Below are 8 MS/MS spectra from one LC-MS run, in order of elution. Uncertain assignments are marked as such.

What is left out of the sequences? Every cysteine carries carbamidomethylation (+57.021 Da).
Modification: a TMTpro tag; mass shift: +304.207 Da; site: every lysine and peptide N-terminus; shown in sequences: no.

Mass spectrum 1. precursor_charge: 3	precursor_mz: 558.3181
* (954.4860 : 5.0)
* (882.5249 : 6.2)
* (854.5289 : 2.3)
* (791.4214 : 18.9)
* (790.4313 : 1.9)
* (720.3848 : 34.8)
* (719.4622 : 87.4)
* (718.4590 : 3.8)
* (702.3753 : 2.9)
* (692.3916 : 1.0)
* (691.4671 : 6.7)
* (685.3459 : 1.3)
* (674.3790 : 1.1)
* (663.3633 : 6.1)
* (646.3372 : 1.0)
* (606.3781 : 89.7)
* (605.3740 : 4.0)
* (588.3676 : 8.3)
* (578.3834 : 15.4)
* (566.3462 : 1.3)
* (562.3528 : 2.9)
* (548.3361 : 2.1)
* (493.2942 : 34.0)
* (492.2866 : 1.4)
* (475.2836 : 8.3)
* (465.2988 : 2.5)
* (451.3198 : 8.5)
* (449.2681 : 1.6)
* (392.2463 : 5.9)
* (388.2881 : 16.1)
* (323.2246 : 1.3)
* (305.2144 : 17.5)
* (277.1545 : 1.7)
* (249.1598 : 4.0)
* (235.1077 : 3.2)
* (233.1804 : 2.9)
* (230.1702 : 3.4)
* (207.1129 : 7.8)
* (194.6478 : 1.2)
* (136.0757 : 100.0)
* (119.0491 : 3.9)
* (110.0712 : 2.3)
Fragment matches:
451.3198 → y1 +K
566.3462 → y2 +D
663.3633 → y3 +N[-17.0265]
720.3848 → y4 +G
791.4214 → y5 +A
954.4860 → y6 +Y
392.2463 → b1 +S
493.2942 → b2 +T
606.3781 → b3 +I
719.4622 → b4 +L
882.5249 → b5 +Y
548.3361 → y2-H2O
646.3372 → y3-NH3
702.3753 → y4-H2O
475.2836 → b2-H2O
588.3676 → b3-H2O
465.2988 → a2
578.3834 → a3
691.4671 → a4
854.5289 → a5
207.1129 → int(YA-CO)
235.1077 → int(YA)
249.1598 → int(LY-CO)
277.1545 → int(LY)
136.0757 → immonium Y
305.2144 → cleaved tag
Interpretation: STILYAGN[-17.0265]DK - likely, 75%

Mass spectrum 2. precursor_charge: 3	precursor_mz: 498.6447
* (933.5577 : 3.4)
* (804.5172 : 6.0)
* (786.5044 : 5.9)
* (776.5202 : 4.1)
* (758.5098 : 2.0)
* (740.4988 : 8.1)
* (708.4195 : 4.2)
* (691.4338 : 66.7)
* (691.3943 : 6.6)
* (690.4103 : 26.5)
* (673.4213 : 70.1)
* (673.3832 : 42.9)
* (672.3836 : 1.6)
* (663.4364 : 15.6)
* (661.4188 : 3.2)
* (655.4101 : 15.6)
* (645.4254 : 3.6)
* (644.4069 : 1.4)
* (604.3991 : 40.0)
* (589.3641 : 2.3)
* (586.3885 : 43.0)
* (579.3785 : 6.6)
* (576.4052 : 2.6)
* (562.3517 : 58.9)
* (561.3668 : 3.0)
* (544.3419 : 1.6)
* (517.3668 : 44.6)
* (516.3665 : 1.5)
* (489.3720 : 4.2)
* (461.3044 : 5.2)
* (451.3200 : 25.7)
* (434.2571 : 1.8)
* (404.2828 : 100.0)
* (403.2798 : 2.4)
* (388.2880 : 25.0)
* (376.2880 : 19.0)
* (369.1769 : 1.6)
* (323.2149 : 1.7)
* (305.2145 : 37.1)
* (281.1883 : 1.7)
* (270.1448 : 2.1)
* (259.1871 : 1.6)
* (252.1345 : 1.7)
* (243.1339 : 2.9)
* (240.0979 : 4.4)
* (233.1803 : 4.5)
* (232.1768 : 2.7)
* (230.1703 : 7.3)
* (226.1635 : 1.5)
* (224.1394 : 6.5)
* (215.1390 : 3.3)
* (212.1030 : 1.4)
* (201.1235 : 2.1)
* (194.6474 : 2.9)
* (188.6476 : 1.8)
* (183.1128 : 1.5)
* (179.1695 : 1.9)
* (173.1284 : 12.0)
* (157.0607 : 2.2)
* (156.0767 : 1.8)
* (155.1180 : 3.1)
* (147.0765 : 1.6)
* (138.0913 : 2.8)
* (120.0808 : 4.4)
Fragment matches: -
Interpretation: unknown

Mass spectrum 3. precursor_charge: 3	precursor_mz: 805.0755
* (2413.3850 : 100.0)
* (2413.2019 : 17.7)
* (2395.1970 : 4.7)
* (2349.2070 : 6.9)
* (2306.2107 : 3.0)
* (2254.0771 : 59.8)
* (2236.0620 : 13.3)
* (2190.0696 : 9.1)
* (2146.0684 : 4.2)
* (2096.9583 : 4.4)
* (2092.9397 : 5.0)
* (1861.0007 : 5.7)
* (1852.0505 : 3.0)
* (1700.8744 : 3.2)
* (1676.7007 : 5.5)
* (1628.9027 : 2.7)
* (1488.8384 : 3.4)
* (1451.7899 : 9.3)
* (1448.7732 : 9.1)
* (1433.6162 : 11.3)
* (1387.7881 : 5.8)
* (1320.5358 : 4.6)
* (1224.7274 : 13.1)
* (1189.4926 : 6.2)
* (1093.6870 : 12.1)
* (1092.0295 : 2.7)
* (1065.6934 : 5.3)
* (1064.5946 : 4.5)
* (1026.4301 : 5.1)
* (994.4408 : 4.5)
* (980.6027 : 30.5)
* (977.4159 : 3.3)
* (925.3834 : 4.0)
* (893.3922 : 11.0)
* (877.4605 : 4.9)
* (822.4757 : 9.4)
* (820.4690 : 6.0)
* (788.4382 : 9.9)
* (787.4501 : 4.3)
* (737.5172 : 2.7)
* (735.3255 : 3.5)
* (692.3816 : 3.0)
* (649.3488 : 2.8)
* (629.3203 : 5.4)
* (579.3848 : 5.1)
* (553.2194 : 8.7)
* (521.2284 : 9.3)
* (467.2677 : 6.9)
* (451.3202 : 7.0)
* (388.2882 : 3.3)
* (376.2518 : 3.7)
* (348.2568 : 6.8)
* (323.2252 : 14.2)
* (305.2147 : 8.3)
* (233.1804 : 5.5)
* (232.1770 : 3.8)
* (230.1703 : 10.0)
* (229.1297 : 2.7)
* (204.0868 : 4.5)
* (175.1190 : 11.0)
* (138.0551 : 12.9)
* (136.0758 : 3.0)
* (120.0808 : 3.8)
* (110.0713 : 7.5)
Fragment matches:
175.1190 → y1 +R
553.2194 → y3 +CW[+31.9898]
925.3834 → y7
1026.4301 → y8 +T
1189.4926 → y9 +Y
1320.5358 → y10 +M
1433.6162 → y11 +I
1676.7007 → y14 +GAD
737.5172 → b1 +K
980.6027 → b4 +GAD
1093.6870 → b5 +I
1224.7274 → b6 +M
1387.7881 → b7 +Y
1488.8384 → b8 +T
1861.0007 → b12
1628.9027 → b10-H2O
1065.6934 → a5
2413.2019 → parent
136.0758 → immonium Y
305.2147 → cleaved tag
Interpretation: KGADIMYTGTVDCW[+31.9898]R - likely, 70%

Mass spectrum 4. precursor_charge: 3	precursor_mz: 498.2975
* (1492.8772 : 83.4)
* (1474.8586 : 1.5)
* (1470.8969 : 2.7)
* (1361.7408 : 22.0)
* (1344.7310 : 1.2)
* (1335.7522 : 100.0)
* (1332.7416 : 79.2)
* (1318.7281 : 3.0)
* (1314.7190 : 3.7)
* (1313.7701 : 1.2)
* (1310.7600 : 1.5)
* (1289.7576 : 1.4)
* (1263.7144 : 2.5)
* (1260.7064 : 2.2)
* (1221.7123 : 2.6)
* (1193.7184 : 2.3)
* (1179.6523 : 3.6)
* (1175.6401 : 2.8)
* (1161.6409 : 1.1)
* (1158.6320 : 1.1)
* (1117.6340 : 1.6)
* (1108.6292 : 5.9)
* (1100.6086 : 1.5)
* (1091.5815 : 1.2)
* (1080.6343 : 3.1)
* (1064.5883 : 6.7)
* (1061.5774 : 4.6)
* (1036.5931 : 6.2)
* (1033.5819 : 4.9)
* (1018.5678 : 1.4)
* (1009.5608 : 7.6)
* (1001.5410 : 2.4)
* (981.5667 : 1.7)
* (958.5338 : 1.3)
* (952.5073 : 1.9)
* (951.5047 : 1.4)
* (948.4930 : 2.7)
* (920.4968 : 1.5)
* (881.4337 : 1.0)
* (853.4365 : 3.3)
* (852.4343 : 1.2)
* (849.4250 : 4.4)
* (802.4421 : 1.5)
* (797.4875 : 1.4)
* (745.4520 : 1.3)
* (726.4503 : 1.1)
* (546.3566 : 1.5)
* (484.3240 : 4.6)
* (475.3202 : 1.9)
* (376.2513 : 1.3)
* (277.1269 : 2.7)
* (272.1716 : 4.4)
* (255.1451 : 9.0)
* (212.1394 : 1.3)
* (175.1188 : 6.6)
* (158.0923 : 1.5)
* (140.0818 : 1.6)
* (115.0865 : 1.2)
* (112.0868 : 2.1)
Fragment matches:
175.1188 → y1 +R
272.1716 → y2 +P
484.3240 → y4 +VI
1018.5678 → y9
1117.6340 → y10 +V
376.2513 → b1 +A
475.3202 → b2 +V
546.3566 → b3 +A
745.4520 → b5 +QA
1009.5608 → b7 +LE[+21.9819]
1108.6292 → b8 +V
1221.7123 → b9 +I
158.0923 → y1-NH3
255.1451 → y2-NH3
802.4421 → y7-NH3
1001.5410 → y9-NH3
1100.6086 → y10-NH3
981.5667 → a7
1080.6343 → a8
1193.7184 → a9
1492.8772 → parent
112.0868 → immonium R-NH3
Interpretation: AVAQALEVIPR plus a sodium ion in place of a proton (+21.982 Da), site not determined - possible, 40%

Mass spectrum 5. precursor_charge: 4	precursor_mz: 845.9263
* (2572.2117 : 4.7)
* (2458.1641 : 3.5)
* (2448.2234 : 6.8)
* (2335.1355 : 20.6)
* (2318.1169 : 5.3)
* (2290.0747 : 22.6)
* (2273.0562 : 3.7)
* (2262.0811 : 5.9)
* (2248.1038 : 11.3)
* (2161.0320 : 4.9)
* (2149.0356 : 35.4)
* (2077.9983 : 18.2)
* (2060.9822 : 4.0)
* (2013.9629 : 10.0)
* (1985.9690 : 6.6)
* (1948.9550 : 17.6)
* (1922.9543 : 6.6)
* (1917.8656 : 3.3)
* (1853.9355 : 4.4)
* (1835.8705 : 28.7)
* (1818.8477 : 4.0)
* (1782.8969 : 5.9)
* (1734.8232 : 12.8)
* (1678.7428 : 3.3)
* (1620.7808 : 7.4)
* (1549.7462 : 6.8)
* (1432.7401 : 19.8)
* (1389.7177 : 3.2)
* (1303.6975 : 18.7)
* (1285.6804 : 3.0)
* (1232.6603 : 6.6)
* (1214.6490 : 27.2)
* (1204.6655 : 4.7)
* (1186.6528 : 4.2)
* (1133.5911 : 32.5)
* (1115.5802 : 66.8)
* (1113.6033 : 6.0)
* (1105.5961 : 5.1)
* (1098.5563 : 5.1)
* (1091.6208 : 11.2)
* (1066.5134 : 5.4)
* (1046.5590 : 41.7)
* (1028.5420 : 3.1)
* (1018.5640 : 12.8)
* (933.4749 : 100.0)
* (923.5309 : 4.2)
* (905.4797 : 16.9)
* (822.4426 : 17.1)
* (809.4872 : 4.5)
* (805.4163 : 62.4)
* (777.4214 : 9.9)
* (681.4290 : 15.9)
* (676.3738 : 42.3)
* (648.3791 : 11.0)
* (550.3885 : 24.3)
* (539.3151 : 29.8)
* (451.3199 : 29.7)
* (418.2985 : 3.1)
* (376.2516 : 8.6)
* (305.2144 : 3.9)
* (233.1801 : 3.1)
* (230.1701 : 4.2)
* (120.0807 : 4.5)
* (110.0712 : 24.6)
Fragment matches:
451.3199 → y1 +K
550.3885 → y2 +V
681.4290 → y3 +M
809.4872 → y4 +Q
923.5309 → y5 +N
1091.6208 → y7 +PA
1389.7177 → y9 +FE[+21.9819]
1549.7462 → y10 +C
1620.7808 → y11 +A
1734.8232 → y12 +N
1835.8705 → y13 +T
1948.9550 → y14 +I
2077.9983 → y15 +E
2149.0356 → y16 +A
2248.1038 → y17 +V
2335.1355 → y18 +S
2448.2234 → y19 +L
376.2516 → b1 +A
539.3151 → b2 +Y
676.3738 → b3 +H
805.4163 → b4 +E
933.4749 → b5 +Q
1046.5590 → b6 +L
1133.5911 → b7 +S
1232.6603 → b8 +V
1303.6975 → b9 +A
1432.7401 → b10 +E
2290.0747 → b17
2458.1641 → b19 +PA
2572.2117 → b20 +N
1818.8477 → y13-NH3
2060.9822 → y15-NH3
1066.5134 → y16-NH3++
2318.1169 → y18-NH3
1028.5420 → b6-H2O
1115.5802 → b7-H2O
1214.6490 → b8-H2O
1285.6804 → b9-H2O
2273.0562 → b17-NH3
648.3791 → a3
777.4214 → a4
905.4797 → a5
1018.5640 → a6
1105.5961 → a7
1204.6655 → a8
2262.0811 → a17
110.0712 → immonium H
120.0807 → immonium F
305.2144 → cleaved tag
Interpretation: AYHEQLSVAEITNACFEPANQMVK with a sodium ion in place of a proton (+21.982 Da); the site is not settled - probable, 90%

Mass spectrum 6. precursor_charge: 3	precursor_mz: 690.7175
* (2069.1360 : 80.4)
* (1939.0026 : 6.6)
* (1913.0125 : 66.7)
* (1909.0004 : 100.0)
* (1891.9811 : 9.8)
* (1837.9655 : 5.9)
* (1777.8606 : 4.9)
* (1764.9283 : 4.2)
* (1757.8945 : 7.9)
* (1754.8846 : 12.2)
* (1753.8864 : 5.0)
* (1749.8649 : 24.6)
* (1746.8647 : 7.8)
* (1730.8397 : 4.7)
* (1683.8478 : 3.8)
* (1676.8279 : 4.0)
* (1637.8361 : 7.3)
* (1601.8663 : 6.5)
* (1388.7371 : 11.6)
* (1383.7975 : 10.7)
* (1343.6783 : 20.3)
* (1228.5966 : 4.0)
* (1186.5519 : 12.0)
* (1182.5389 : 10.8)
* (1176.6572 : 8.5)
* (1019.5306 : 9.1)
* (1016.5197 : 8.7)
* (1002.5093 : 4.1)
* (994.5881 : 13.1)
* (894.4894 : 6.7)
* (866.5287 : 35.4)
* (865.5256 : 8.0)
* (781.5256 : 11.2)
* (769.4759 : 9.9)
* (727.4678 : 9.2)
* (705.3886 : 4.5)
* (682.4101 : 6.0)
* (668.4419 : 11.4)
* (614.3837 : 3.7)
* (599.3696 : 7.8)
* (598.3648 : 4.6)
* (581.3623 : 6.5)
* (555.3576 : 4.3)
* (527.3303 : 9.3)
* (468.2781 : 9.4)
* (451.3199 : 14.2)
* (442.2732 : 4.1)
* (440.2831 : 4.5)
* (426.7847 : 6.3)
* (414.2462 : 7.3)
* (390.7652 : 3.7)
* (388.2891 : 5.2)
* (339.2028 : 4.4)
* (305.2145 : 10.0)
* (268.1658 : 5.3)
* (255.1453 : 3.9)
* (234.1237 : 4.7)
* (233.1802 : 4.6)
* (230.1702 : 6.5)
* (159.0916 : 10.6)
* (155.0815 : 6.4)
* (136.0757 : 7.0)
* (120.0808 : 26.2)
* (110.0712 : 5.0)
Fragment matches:
451.3199 → y1 +K
614.3837 → y2 +Y
727.4678 → y3 +L
1176.6572 → y7
1388.7371 → y9 +PD
468.2781 → b1 +Y
581.3623 → b2 +I
682.4101 → b3 +T
894.4894 → b5 +PD
1343.6783 → b9
440.2831 → a1
136.0757 → immonium Y
305.2145 → cleaved tag
Interpretation: YITPDQLADLYK plus a sodium ion in place of a proton (+21.982 Da), site not determined - possible, 40%

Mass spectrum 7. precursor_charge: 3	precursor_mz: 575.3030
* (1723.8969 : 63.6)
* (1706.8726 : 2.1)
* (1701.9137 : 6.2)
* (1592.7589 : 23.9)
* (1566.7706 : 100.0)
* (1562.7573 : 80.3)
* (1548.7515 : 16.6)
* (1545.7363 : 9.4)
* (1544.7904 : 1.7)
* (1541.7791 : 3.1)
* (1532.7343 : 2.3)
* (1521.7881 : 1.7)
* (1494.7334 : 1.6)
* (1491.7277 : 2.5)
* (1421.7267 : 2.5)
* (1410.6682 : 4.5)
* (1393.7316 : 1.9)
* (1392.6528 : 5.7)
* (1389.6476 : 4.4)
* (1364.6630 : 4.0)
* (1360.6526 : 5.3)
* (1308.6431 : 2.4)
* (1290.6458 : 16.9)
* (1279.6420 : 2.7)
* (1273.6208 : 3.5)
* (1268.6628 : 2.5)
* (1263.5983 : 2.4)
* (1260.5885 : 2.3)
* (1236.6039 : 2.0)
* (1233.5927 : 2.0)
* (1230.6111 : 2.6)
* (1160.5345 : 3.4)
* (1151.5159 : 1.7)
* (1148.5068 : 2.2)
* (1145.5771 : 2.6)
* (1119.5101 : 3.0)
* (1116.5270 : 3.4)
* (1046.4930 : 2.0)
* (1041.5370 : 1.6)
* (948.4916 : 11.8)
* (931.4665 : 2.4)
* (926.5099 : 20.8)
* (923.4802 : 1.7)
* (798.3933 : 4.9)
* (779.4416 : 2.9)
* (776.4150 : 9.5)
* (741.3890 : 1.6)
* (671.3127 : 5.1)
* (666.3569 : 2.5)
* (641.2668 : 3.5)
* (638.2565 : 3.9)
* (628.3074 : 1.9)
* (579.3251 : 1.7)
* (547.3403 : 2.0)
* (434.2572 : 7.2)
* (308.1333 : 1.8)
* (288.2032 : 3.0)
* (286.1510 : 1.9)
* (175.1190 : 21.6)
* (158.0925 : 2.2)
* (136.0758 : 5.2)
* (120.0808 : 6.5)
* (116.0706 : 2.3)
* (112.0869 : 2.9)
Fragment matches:
175.1190 → y1 +R
579.3251 → y4 +YLQ
666.3569 → y5 +S
779.4416 → y6 +I
926.5099 → y7 +F
1290.6458 → y10 +LND[+21.9819]
434.2572 → b1 +E
547.3403 → b2 +L
798.3933 → b4 +ND[+21.9819]
1145.5771 → b7 +FIS
1308.6431 → b8 +Y
1421.7267 → b9 +L
158.0925 → y1-NH3
286.1510 → y2-NH3
1046.4930 → y8-NH3
1160.5345 → y9-NH3
1273.6208 → y10-NH3
1393.7316 → a9
1723.8969 → parent
112.0869 → immonium R-NH3
120.0808 → immonium F
136.0758 → immonium Y
Interpretation: ELNDFISYLQR plus a sodium ion in place of a proton (+21.982 Da), site not determined - probable, 90%

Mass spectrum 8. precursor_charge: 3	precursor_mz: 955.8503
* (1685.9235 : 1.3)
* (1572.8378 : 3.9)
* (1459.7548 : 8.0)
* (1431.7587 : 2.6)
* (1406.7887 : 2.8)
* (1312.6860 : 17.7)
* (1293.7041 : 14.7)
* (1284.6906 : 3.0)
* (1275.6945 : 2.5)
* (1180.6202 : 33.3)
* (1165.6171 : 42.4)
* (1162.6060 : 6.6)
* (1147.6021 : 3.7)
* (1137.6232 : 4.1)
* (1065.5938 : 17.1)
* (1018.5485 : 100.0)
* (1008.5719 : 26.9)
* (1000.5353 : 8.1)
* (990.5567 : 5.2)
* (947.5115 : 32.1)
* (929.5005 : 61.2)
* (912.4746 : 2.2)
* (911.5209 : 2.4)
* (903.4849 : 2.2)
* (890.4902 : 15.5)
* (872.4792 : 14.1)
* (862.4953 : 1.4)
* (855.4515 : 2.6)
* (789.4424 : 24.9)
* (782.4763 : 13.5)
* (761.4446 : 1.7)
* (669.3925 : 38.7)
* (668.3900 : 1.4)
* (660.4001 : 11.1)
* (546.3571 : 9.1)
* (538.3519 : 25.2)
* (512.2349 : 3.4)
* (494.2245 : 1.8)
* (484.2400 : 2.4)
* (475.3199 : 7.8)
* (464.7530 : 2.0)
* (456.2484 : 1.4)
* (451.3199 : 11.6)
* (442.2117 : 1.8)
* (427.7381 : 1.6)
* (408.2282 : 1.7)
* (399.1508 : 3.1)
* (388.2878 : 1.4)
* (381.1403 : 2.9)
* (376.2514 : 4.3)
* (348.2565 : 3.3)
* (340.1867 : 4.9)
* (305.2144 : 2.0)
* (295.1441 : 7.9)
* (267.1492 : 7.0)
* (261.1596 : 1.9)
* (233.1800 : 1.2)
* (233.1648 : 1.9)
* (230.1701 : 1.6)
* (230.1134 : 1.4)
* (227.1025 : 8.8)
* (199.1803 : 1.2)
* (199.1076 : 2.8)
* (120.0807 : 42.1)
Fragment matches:
451.3199 → y1 +K
538.3519 → y2 +S
669.3925 → y3 +M
782.4763 → y4 +I
911.5209 → y5 +E
1008.5719 → y6 +P
1065.5938 → y7 +G
1180.6202 → y8 +N[+0.9840]
1293.7041 → y9 +I
1406.7887 → y10 +L
376.2514 → b1 +A
475.3199 → b2 +V
546.3571 → b3 +A
660.4001 → b4 +N
789.4424 → b5 +E
890.4902 → b6 +T
947.5115 → b7 +G
1018.5485 → b8 +A
1165.6171 → b9 +F
1312.6860 → b10 +F
1459.7548 → b11 +F
1572.8378 → b12 +L
1685.9235 → b13 +I
990.5567 → y6-H2O
1162.6060 → y8-H2O
1275.6945 → y9-H2O
872.4792 → b6-H2O
929.5005 → b7-H2O
1000.5353 → b8-H2O
1147.6021 → b9-H2O
348.2565 → a1
761.4446 → a5
862.4953 → a6
1137.6232 → a9
1284.6906 → a10
1431.7587 → a11
199.1076 → int(PE-CO)
227.1025 → int(PE)
230.1134 → int(TGA)
233.1648 → int(FL-CO)
261.1596 → int(FL)
267.1492 → int(FF-CO)
295.1441 → int(FF)
340.1867 → int(PEI)
399.1508 → int(N[+0.9840]GPE)
408.2282 → int(FFL)
442.2117 → int(FFF)
120.0807 → immonium F
305.2144 → cleaved tag
Interpretation: AVANETGAFFFLIN[+0.9840]GPEIMSK - confident, 99%
Bond coverage: 20 of 20 | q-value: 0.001

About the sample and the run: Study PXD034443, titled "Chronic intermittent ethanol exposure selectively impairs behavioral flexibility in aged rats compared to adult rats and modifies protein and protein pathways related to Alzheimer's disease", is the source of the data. The specimen is from Rattus norvegicus. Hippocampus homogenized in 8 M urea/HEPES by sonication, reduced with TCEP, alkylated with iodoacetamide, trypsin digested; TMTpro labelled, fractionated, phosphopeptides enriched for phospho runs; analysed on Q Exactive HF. The peptides come from proteins digested with trypsin. Instrument for these spectra: Q Exactive HF.